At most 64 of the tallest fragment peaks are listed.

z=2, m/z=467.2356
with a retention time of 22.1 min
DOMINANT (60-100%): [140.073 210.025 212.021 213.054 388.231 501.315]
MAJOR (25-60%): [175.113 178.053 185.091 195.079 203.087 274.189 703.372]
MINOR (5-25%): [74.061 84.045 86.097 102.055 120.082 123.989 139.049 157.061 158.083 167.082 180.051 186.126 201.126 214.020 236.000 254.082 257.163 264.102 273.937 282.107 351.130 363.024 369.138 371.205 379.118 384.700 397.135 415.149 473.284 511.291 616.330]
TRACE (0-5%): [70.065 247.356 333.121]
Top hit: ETSDLNVR, probability 99%
Modifications: none; Elemental formula: C37H64N12O16; Calculated monoisotopic mass: 932.4563 Da; Precursor error: +0.3 ppm; Cleavages seen: 5 of 7; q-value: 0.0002; Protein match: Oligopeptide-binding protein AmiA (amiA, P18791); Precursor neutral mass: 932.457 Da; Order not fixed by the main ion series: E1-T2, V7-R8
Explained peaks: 501.315 y4+, 388.231 y3+, 274.189 y2+, 703.372 y6+, 86.097 immonium L/I, 616.330 y5+, 84.045 immonium E-H2O, 371.205 y3-NH3+, 74.061 immonium T, 102.055 a1+, 415.149 b4-H2O+, 257.163 y2-NH3+

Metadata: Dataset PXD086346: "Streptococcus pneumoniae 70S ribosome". The sample was obtained from Streptococcus pneumoniae TIGR4. The study checks for ribosomal protein bL27 and its N-terminal processing in purified 70S ribosomes of Streptococcus pneumoniae. Ribosomes from wild-type TIGR4 are compared with those from a TIGR4 mutant lacking the Prp protease, one run each. The sample: strain: TIGR4; material: purified 70S ribosome; extract: in-gel trypsin digest, three gel slices. Proteins were cut into peptides with trypsin. Measurements were performed with Q Exactive HF as the instrument.